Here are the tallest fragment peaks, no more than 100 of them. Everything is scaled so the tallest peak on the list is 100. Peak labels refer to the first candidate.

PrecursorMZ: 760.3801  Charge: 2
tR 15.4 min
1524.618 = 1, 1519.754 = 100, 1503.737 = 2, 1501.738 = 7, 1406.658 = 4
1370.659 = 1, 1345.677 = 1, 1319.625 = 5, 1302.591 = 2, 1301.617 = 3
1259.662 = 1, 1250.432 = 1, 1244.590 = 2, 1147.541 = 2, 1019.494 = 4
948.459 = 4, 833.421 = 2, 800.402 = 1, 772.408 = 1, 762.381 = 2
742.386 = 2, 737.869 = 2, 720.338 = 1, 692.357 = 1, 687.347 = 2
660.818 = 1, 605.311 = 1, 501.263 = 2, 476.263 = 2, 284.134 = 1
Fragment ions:
m/z 476.263: y4
m/z 605.311: y5
m/z 720.338: y6
m/z 833.421: y7
m/z 1019.494: y9
m/z 1147.541: y10
m/z 1319.625: y12
m/z 1406.658: y13
m/z 501.263: b5
m/z 800.402: b8
m/z 1244.590: b12
m/z 1301.617: y12-18
m/z 1302.591: y12-17
Assignment: LSTAQADLDEVTKE [secure, 99%]
Mods: none | Formula: C63H106N16O27 | Theoretical neutral mass: 1518.7413 Da | Mass error: +2.8 ppm | Bonds covered: 9 of 13 | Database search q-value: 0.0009 | Protein: Paramyosin (unc-15, P10567) | Taxon: Caenorhabditis elegans | Order not fixed by the main ion series: T3-A4, A6-D7, V11-T12, K13-E14

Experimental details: The sample comes from Caenorhabditis elegans. Enzymatic digestion was performed using Glu-C.